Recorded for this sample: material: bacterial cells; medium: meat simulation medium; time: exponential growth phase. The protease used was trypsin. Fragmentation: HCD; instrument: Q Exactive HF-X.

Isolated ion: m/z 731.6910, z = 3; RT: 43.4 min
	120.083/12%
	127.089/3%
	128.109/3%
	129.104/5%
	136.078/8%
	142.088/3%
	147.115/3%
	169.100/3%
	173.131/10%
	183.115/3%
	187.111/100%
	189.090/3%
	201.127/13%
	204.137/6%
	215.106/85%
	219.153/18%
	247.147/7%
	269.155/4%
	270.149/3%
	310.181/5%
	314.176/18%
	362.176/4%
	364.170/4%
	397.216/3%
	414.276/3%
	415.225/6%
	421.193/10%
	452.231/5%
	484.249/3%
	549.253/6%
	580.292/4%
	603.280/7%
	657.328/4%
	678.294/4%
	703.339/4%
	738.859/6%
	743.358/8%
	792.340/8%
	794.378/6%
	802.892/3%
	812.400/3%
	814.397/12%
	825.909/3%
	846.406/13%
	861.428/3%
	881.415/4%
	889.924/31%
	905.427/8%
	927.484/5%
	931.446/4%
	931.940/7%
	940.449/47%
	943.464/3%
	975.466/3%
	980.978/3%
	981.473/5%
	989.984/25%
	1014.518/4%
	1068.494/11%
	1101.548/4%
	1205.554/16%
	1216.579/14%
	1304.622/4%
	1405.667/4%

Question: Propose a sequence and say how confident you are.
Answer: {"DVVTSSQATVHYLNEQGC(+57.02)GK": "99%"}

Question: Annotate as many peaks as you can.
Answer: 129.104 (y(1)-H2O), 136.078 (imm Y), 147.115 (y(1)), 173.131 (internal-VT-CO), 183.115 (internal-VT-H2O), 187.111 (a(2)), 189.090 (internal-TS), 201.127 (internal-VT), 204.137 (y(2)), 215.106 (b(2)), 314.176 (b(3)), 364.170 (y(3)), 397.216 (b(4)-H2O), 415.225 (b(4)), 421.193 (y(4)), 484.249 (b(5)-H2O), 549.253 (y(5)), 603.280 (y(10)++), 678.294 (y(6)), 703.339 (y(12)++), 738.859 (y(13)++), 792.340 (y(7)), 794.378 (y(14)-NH3++), 802.892 (y(14)++), 814.397 (b(15)-NH3++), 846.406 (y(15)++), 881.415 (y(16)-NH3++), 889.924 (y(16)++), 905.427 (y(8)), 931.446 (y(17)-H2O++), 931.940 (y(17)-NH3++), 940.449 (y(17)++), 980.978 (y(18)-H2O++), 981.473 (y(18)-NH3++), 989.984 (y(18)++), 1068.494 (y(9)), 1205.554 (y(10)), 1304.622 (y(11)), 1405.667 (y(12))
Likely interfering peptide: FVDSSLAYQGYGR/2 at m/z 731.86, with 247.147 (b(2)), 362.176 (b(3)), 452.231 (y(4)), 580.292 (y(5)), 743.358 (y(6)), 927.484 (y(8)), 1014.518 (y(9)), 1101.548 (y(10)), 1216.579 (y(11))